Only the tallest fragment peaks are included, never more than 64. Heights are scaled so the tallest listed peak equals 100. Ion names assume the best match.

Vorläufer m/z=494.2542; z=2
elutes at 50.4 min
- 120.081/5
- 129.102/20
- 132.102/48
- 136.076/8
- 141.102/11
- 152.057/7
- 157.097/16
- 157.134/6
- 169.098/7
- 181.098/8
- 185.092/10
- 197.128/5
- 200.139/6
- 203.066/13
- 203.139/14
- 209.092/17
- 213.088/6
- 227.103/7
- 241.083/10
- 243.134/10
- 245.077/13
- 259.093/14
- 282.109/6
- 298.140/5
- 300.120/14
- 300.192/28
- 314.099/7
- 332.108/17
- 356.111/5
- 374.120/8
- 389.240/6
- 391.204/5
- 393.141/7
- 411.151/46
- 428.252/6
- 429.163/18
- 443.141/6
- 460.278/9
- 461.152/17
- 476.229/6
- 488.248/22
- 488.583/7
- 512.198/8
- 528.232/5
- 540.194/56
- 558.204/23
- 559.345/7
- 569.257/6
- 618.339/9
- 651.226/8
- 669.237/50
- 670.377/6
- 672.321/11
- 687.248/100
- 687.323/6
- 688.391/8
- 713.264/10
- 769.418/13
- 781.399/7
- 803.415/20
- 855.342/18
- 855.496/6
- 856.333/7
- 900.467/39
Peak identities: 132.102: y1 | 389.240: y3 | 460.278: y4 | 559.345: y5 | 688.391: y6 | 803.415: y7 | 900.467: y8 | 185.092: b2 | 300.120: b3 | 429.163: b4 | 528.232: b5 | 243.134: y2-H2O | 670.377: y6-H2O | 282.109: b3-H2O | 411.151: b4-H2O | 157.097: a2 | 428.252: int(EVAK)
Leading candidate: SPDEVAKEL
Estimated probability: 0.99
Mods: none | Molecular formula: C42H70N10O17 | Calculated monoisotopic mass: 986.4920 Da | Bonds covered: 7 of 8 | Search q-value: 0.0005 | Protein match: SH3 domain-binding protein 4 (SH3BP4, Q9P0V3) | Position in protein: 131-139 | Protein's organism: Homo sapiens | Order not shown by the fragments: K7-E8

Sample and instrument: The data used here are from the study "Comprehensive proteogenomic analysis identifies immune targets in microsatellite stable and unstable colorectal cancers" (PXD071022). The biological source of the sample is Homo sapiens. Conditions of this sample: material: primary tumor tissue (rectum); clinical group: rectum adenocarcinoma; extract: HLA class I peptides (W6/32 immunoprecipitation). The samples were not digested with a protease. Run on Orbitrap Ascend.